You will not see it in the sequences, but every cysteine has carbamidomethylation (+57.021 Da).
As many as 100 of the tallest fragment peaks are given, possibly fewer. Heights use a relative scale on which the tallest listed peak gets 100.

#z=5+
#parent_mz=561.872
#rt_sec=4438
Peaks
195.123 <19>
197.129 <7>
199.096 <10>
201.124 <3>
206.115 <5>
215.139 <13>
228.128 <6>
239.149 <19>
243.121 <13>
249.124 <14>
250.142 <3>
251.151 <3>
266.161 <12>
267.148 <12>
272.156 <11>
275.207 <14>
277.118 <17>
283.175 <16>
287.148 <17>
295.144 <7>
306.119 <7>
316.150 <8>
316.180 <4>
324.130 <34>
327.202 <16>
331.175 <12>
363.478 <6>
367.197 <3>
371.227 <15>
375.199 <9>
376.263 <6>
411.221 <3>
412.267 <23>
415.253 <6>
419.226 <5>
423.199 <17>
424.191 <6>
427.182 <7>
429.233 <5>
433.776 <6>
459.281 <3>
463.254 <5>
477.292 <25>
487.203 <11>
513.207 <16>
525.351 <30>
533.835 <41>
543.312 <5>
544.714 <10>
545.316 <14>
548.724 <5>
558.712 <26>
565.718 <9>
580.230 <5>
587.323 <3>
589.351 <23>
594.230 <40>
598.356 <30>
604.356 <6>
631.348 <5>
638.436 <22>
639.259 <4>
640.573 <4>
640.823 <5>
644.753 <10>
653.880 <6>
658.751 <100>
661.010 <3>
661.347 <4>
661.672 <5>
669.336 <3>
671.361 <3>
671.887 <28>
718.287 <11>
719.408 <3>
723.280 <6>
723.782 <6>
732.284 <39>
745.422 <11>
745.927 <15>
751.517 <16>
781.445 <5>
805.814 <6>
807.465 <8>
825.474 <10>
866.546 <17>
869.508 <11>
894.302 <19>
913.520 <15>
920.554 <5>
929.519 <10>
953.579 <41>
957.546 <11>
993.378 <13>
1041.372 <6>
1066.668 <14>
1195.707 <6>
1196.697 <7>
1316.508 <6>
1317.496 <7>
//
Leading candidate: DAHVCGRCCAEFFELSDLLLHKK (confidence 99%)
PTMs: only the fixed ones; Molecular formula: C121H189N35O36S3; Calculated mass: 2804.3197 Da; Explained intensity: 58%; Bond coverage: 15 of 22; From protein: Sal-like protein 1 (SALL1, Q9NSC2); Position in protein: 41-63; Neutral mass: 2804.324 Da
Interpreted peaks:
y2	275.207
y3	412.267
y4	525.351
y5	638.436
y6	751.517
y6²⁺	376.263
y7	866.546
y7²⁺	433.776
y8	953.579
y8²⁺	477.292
y9	1066.668
y9²⁺	533.835
y10	1195.707
y10²⁺	598.356
y11²⁺	671.887
y12²⁺	745.422
b3	324.130
b4	423.199
b9²⁺	558.712
b10²⁺	594.230
b11²⁺	658.751
b12²⁺	732.284
b13²⁺	805.814
y10-H2O²⁺	589.351
b3-H2O	306.119
b12-H2O²⁺	723.280
internal-LS	201.124
internal-EF-CO	249.124
internal-LH	251.151
internal-HK	266.161
internal-FF-CO	267.148
internal-EF	277.118
internal-FF	295.144
internal-LSD	316.150
internal-LSDL	429.233
b12-H2O²⁺ isotope	723.782
y12²⁺ isotope	745.927

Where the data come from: The specimen is from Homo sapiens. Experimental condition: strain: U2OS; treatment: untreated; time: 0 h; extract: His10-SUMO-2 conjugate purification (denaturing). The digestion used trypsin. Which fragmentation method? HCD.